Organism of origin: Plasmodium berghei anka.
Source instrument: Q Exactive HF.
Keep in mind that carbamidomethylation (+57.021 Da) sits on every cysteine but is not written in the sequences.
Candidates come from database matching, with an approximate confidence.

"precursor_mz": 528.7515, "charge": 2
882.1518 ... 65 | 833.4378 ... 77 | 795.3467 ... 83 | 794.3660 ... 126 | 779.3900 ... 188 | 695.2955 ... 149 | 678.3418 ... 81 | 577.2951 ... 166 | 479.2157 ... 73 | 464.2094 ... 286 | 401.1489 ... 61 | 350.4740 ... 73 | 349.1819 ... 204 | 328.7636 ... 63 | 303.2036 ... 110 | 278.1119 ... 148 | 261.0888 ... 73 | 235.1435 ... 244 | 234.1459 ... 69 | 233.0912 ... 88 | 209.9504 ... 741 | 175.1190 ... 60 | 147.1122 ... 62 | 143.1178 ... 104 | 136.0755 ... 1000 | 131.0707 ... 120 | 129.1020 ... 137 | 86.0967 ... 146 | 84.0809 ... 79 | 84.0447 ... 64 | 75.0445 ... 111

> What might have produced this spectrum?
YNTTIN(+0.98)SSR, almost certain, 99%

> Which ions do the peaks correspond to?
86.0967 Imm-L/I, 136.0755 Imm-Y, 175.1190 y1, 261.0888 b2-NH3, 278.1119 b2, 349.1819 y3, 464.2094 y4, 577.2951 y5, 678.3418 y6, 779.3900 y7, 795.3467 b7

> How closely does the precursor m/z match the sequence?
The error is +0.1 ppm relative to the theoretical m/z of 528.7515.

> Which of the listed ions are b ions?
b2 and b7.

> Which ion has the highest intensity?
m/z 136.0755 is Imm-Y: the immonium ion of tyrosine.